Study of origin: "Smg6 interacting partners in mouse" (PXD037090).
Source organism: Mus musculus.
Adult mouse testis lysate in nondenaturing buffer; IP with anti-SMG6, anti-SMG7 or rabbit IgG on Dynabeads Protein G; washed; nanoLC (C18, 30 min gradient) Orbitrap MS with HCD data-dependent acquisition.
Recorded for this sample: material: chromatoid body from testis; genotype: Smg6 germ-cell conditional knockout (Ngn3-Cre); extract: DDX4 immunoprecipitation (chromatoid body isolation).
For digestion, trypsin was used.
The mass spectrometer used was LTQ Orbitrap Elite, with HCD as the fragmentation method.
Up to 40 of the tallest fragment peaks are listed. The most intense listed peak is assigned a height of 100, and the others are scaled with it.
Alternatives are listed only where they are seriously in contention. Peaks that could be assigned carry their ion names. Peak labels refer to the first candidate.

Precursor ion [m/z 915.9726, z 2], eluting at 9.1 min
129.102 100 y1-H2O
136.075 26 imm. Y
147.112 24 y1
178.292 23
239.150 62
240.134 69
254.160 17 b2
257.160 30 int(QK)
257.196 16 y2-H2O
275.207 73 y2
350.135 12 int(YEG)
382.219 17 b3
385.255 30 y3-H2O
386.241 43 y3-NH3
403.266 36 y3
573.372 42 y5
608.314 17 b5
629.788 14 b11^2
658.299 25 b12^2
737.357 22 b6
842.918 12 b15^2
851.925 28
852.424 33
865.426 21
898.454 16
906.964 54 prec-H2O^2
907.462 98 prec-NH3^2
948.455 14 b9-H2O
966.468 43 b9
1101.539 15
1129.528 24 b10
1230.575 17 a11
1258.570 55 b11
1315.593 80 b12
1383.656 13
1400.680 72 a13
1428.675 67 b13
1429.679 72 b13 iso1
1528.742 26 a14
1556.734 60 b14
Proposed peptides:
  RPQPEEGATYEGIQKK | 99%
Chemical formula: C79H127N23O27
Precursor error: +1.9 ppm
Explained intensity: 82%
Bond coverage: 11 of 15
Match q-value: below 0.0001
Protein match: Cytosolic 10-formyltetrahydrofolate dehydrogenase (Aldh1l1, Q8R0Y6)
Species: Mus musculus